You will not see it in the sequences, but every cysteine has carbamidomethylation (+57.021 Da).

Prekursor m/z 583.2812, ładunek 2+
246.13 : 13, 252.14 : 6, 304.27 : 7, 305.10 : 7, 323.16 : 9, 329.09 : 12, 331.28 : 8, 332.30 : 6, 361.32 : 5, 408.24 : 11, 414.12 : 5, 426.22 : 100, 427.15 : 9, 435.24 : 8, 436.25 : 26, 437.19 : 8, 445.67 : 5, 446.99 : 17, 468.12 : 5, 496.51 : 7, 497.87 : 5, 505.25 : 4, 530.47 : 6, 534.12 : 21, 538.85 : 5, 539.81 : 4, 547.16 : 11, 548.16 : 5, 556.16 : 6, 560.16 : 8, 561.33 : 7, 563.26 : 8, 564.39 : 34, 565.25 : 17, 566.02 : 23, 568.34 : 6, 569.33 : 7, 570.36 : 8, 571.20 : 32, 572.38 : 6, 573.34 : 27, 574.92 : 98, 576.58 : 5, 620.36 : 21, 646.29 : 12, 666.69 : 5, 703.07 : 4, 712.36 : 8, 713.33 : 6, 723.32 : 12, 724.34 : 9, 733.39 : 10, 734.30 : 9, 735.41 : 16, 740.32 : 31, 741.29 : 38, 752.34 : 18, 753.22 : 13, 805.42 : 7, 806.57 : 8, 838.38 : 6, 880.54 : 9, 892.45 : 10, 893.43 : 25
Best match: CISANGHPPGR (0.99)
Mods: only the fixed ones
Chemical formula: C47H76N18O15S
Monoisotopic mass: 1164.5458 Da
Share of listed intensity explained: 29%
Backbone bonds with an ion: 6 of 10
Measured neutral mass: 1164.548 Da
Fragment assignments:
246.13 : 13 [a2], 252.14 : 6 [?], 304.27 : 7 [?], 305.10 : 7 [?], 323.16 : 9 [?], 329.09 : 12 [y3], 331.28 : 8 [?], 332.30 : 6 [?], 361.32 : 5 [?], 408.24 : 11 [y4-H2O], 414.12 : 5 [b4-H2O], 426.22 : 100 [y4], 427.15 : 9 [y4 isotope], 435.24 : 8 [?], 436.25 : 26 [?], 437.19 : 8 [?], 445.67 : 5 [?], 446.99 : 17 [y9 2+], 468.12 : 5 [?], 496.51 : 7 [?], 497.87 : 5 [?], 505.25 : 4 [?], 530.47 : 6 [?], 534.12 : 21 [?], 538.85 : 5 [?], 539.81 : 4 [?], 547.16 : 11 [?], 548.16 : 5 [?], 556.16 : 6 [?], 560.16 : 8 [?], 561.33 : 7 [?], 563.26 : 8 [y5], 564.39 : 34 [?], 565.25 : 17 [?], 566.02 : 23 [?], 568.34 : 6 [?], 569.33 : 7 [?], 570.36 : 8 [?], 571.20 : 32 [?], 572.38 : 6 [?], 573.34 : 27 [?], 574.92 : 98 [?], 576.58 : 5 [?], 620.36 : 21 [y6], 646.29 : 12 [?], 666.69 : 5 [?], 703.07 : 4 [?], 712.36 : 8 [a7], 713.33 : 6 [?], 723.32 : 12 [b7-NH3], 724.34 : 9 [?], 733.39 : 10 [?], 734.30 : 9 [?], 735.41 : 16 [?], 740.32 : 31 [b7], 741.29 : 38 [?], 752.34 : 18 [?], 753.22 : 13 [?], 805.42 : 7 [y8], 806.57 : 8 [?], 838.38 : 6 [?], 880.54 : 9 [?], 892.45 : 10 [y9], 893.43 : 25 [?]

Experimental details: The sample material stems from Mus musculus. Conditions of this sample: strain: 4T1; material: extracellular vesicles; treatment: vehicle (cremophor); time: 72 h; medium: EV-depleted medium with 5% FBS. Acquisition was done on LTQ Orbitrap Elite. The fragment scans are low resolution (about ±0.5 m/z).